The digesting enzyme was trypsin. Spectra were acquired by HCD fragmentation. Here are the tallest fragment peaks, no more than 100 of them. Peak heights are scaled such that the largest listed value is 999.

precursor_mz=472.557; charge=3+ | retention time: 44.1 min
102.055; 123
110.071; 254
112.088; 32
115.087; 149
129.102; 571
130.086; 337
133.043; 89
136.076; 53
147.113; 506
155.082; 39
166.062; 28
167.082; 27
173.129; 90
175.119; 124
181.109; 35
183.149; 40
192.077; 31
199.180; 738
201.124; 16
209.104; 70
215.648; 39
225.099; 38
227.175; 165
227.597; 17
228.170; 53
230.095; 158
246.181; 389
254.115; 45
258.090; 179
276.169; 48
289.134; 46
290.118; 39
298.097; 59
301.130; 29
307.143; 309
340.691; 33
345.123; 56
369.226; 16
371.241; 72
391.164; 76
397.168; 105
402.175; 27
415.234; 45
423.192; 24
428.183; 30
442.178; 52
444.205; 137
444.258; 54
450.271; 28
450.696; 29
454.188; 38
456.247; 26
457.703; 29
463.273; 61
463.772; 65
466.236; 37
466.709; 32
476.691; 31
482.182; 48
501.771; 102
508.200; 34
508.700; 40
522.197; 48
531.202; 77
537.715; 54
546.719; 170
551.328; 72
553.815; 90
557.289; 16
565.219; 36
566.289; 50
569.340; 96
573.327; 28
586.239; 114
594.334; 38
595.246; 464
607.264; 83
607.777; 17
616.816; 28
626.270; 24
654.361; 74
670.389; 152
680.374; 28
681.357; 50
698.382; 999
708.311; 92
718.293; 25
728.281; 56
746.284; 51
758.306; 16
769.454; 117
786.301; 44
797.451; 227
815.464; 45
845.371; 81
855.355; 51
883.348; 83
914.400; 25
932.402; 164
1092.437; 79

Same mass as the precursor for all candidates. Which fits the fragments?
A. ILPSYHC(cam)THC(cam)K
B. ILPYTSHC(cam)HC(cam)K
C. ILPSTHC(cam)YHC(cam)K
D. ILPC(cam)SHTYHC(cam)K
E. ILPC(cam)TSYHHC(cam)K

Option D.

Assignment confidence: 99%
Matched peaks: 147.113 = y1+, 307.143 = y2+, 444.205 = y3+, 607.264 = y4+, 708.311 = y5+, 845.371 = y6+, 423.192 = y6++, 932.402 = y7+, 466.709 = y7++, 1092.437 = y8+, 546.719 = y8++, 595.246 = y9++, 397.168 = y9+++, 227.175 = b2+, 129.102 = y1-H2O+, 130.086 = y1-NH3+, 289.134 = y2-H2O+, 290.118 = y2-NH3+, 914.400 = y7-H2O+, 457.703 = y7-H2O++, 537.715 = y8-H2O++, 586.239 = y9-H2O++, 626.270 = b10-H2O++, 199.180 = a2+, 345.123 = int(PC(cam)S), 402.175 = int(HTY), 482.182 = int(PC(cam)SH), 110.071 = immonium H, 133.043 = immonium C(cam), 136.076 = immonium Y